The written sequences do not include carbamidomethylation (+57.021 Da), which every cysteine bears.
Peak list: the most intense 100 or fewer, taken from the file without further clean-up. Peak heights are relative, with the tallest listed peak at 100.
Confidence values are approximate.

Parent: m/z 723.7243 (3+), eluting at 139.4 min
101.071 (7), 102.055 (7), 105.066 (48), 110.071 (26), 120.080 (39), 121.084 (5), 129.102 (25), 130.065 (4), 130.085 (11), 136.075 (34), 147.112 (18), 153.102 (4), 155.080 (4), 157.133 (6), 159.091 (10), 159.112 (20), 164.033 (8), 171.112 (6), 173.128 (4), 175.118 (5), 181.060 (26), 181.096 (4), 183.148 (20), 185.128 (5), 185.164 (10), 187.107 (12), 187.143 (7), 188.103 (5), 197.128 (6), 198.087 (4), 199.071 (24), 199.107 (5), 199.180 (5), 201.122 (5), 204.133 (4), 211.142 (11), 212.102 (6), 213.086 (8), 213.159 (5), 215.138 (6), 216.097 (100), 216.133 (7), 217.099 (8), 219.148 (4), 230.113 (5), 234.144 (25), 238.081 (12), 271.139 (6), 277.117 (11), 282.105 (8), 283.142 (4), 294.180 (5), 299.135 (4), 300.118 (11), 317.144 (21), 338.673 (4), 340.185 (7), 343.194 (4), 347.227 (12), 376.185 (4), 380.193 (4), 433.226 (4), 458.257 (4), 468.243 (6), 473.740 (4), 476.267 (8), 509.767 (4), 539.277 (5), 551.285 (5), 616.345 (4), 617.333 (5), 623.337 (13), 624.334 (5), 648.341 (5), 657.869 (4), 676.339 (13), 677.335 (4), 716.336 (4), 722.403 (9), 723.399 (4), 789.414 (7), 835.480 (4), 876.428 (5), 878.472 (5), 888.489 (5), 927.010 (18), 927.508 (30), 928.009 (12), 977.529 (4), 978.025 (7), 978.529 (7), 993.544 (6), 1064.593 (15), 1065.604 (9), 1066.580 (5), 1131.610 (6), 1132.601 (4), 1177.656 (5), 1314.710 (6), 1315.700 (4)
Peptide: SQTPIEQAHIASAIVFELSK (confident)
Precursor error: +1.5 ppm | Backbone bonds with an ion: 11 of 19 | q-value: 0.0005 | Neutral mass: 2168.151 Da | Residues whose order the peaks leave open: S1-Q2, I5-A8, H9-I10, A11-A13, I14-V15
Fragment annotation: 216.097 [b2], 120.080 [immonium F], 927.508 [y17^2 M+1], 110.071 [immonium H], 129.102 [y1-H2O], 234.144 [y2], 199.071 [b2-NH3], 317.144 [b3], 147.112 [y1], 927.010 [y17^2], 1064.593 [y10], 623.337 [y5], 676.339 [internal PIEQAH], 928.009 [y17^2 M+2], 347.227 [y3], 300.118 [b3-NH3], 130.085 [y1-NH3], 1065.604 [y10 M+1], 217.099 [b2 M+1], 476.267 [y4], 340.185 [internal PIE], 978.025 [y18^2 M+1], 978.529 [y18^2 M+2], 102.055 [immonium E], 101.071 [immonium Q], 216.133 [y2-H2O], 468.243 [internal PIEQ], 212.102 [internal ASA-H2O], 121.084 [immonium F M+1], 878.472 [y16^2], 230.113 [internal ASA], 188.103 [a2], 539.277 [internal PIEQA], 835.480 [y7], 977.529 [y18^2], 198.087 [b2-H2O], 299.135 [b3-H2O], 376.185 [internal VFE], 458.257 [y4-H2O], 343.194 [internal IASA], 657.869 [y12^2]

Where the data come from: Enzyme used for proteolysis: trypsin. Spectra from Q Exactive, fragmentation method HCD.